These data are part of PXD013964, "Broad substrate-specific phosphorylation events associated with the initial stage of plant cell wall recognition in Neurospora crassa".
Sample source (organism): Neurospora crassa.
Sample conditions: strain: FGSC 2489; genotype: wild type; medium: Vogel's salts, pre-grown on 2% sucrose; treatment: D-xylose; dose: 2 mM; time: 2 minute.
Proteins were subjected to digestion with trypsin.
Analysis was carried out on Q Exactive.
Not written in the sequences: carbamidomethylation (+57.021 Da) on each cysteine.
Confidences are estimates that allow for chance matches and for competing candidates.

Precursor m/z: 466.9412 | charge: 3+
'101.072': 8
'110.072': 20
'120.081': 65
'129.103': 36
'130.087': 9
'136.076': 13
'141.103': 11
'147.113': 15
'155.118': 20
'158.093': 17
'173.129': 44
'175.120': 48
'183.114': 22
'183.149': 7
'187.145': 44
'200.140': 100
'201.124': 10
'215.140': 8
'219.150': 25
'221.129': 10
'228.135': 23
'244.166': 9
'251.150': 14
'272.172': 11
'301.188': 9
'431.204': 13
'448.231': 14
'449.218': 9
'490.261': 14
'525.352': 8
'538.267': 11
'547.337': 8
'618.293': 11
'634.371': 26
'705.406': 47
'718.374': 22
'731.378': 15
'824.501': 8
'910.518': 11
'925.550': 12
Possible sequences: {"NIVFTDAIHLKK": 0.90}
Mods: none | Elemental formula: C65H107N17O17 | Theoretical neutral mass: 1397.8031 Da | Matched intensity: 39% | Source protein: Integral membrane protein (NCU00182, Q7RXA5) | Residues: 126-137 | Species: Neurospora crassa | Measured neutral mass: 1397.802 Da
Fragment ions:
H immonium: 110.072
F immonium: 120.081
y1-H2O: 129.103
y1-NH3: 130.087
y1: 147.113
a2: 200.140
b2: 228.135
y4: 525.352
y11-NH3++: 634.371
y7: 824.501
y8: 925.550